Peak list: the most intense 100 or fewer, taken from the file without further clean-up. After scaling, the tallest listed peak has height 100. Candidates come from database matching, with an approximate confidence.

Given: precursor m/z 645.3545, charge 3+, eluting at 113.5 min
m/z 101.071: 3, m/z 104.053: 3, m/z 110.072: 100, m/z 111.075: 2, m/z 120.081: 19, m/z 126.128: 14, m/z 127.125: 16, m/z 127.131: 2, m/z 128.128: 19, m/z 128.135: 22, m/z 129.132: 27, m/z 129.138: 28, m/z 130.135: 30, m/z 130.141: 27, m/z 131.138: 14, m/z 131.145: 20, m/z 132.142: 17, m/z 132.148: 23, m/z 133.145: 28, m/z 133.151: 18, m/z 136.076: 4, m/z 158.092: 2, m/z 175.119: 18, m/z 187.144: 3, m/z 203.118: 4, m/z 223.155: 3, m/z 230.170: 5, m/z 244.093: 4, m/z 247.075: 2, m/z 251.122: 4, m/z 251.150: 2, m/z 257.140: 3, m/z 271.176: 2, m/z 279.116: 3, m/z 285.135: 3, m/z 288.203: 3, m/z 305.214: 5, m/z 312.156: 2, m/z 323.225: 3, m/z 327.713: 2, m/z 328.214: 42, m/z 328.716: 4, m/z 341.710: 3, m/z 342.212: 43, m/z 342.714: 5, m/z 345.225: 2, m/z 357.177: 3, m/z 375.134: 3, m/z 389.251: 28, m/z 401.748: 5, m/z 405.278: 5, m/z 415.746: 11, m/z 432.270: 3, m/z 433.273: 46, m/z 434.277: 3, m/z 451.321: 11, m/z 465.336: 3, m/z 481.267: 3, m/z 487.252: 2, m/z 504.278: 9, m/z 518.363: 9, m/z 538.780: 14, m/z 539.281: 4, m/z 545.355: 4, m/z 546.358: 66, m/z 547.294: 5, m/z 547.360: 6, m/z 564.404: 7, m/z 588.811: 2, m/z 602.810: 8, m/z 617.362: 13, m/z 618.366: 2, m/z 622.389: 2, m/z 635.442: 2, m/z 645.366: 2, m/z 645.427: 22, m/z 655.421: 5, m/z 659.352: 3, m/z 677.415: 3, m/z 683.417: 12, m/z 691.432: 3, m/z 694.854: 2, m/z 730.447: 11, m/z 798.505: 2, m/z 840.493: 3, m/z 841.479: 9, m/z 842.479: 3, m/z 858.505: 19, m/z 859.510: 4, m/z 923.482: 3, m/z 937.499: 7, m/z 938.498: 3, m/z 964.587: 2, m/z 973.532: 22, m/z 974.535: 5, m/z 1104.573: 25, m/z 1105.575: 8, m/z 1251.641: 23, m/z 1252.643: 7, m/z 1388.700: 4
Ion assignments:
ion	m/z
y1	175.119
y2	288.203
y3	389.251
y4	504.278
y5	617.362
y6	730.447
y7	858.505
y8	973.532
y9	1104.573
y10	1251.641
y11	1388.700
y11 2+	694.854
b1	433.273
b2	546.358
b3	683.417
b3 2+	342.212
b4 2+	415.746
b5 2+	481.267
b6 2+	538.780
b7 2+	602.810
b8 2+	659.352
y1-NH3	158.092
y2-NH3	271.176
y4-NH3	487.252
y7-H2O	840.493
y7-NH3	841.479
a1	405.278
a2	518.363
a3	655.421
internal LH-CO	223.155
internal DQ	244.093
internal MD	247.075
internal FM-CO	251.122
internal LH	251.150
internal HF-CO	257.140
internal FM	279.116
internal HF	285.135
internal DQL	357.177
internal MDQ	375.134
Imm-Q	101.071
Imm-M	104.053
Imm-H	110.072
Imm-F	120.081
intact tag	305.214
tag reporter	126.128
tag reporter	127.125
tag reporter	127.131
tag reporter	128.128
tag reporter	128.135
tag reporter	129.132
tag reporter	129.138
tag reporter	130.135
tag reporter	130.141
tag reporter	131.138
tag reporter	131.145
tag reporter	132.142
tag reporter	132.148
tag reporter	133.145
tag reporter	133.151
Imm-H isotope	111.075
b3 2+ isotope	342.714
b1 isotope	434.277
b6 2+ isotope	539.281
b2 isotope	547.360
y5 isotope	618.366
y7-NH3 isotope	842.479
y7 isotope	859.510
y8 isotope	974.535
y9 isotope	1105.575
y10 isotope	1252.643
Proposed peptide: [TMTpro]-QLHFMDQLLDTIR
Estimated confidence: 99%
Monoisotopic mass: 1933.0416 Da | Matched intensity: 85% | Cleavages seen: 12 of 12 | From protein: HAUS augmin-like complex subunit 7 (HAUS7, Q99871) | Taxon: Homo sapiens | Precursor neutral mass: 1933.042 Da | Order not fixed by the main ion series: none

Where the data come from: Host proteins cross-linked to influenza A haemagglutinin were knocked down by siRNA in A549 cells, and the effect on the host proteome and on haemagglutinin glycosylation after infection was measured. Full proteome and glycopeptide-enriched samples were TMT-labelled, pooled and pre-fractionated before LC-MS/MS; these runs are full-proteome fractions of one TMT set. The sample: organism: Homo sapiens; influenza A virus; strain: A549; material: cells; fraction: F13. Proteolysis: trypsin. Fragmented using HCD.